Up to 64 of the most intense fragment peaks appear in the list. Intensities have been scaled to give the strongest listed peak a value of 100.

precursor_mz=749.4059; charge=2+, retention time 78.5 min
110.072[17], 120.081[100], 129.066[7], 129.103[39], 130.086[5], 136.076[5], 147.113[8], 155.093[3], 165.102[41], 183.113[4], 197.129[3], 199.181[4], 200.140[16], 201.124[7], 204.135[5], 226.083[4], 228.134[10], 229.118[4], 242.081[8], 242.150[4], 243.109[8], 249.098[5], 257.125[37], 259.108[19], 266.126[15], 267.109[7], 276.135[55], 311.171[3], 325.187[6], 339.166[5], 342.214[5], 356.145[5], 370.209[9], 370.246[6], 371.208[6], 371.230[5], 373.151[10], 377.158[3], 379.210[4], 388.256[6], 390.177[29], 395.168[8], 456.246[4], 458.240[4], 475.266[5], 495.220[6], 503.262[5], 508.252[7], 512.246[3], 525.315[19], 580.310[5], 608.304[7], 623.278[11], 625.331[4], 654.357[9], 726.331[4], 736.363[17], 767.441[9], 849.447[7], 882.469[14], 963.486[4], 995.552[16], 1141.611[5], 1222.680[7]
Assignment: FQNIIDIEHQLK
P(correct): 0.99
Formula: C68H108N18O20
Mass error: -1.0 ppm
Intensity explained: 68%
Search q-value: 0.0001
Protein: Carbamoyl phosphate synthase large chain (carB, P63739)
Protein positions: 462-473
Protein's organism: Staphylococcus aureus
Neutral mass: 1496.797 Da
Order not fixed by the main ion series: F1-Q2, Q10-L11
Peaks accounted for: 110.072 = immonium H | 120.081 = immonium F | 129.103 = y1-H2O | 130.086 = y1-NH3 | 147.113 = y1 | 200.140 = internal-NI-CO | 201.124 = internal-ID-CO | 228.134 = internal-NI | 229.118 = internal-ID | 242.150 = internal-QL | 243.109 = internal-QN | 249.098 = internal-EH-H2O | 259.108 = b2-NH3 | 266.126 = internal-HQ | 267.109 = internal-EH | 276.135 = b2 | 370.246 = y3-H2O | 371.230 = y3-NH3 | 373.151 = b3-NH3 | 377.158 = internal-EHQ-H2O | 379.210 = internal-HQL | 388.256 = y3 | 390.177 = b3 | 395.168 = internal-EHQ | 456.246 = internal-NIID | 475.266 = a4 | 495.220 = internal-DIEH | 503.262 = b4 | 508.252 = internal-IEHQ | 525.315 = y4 | 654.357 = y5 | 767.441 = y6 | 882.469 = y7 | 995.552 = y8 | 1222.680 = y10

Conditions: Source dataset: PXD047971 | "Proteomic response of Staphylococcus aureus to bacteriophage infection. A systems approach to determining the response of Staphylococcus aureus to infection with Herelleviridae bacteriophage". Sample source (organism): Staphylococcus aureus. Protease for the digest: trypsin. Note that the instrument was Q Exactive HF.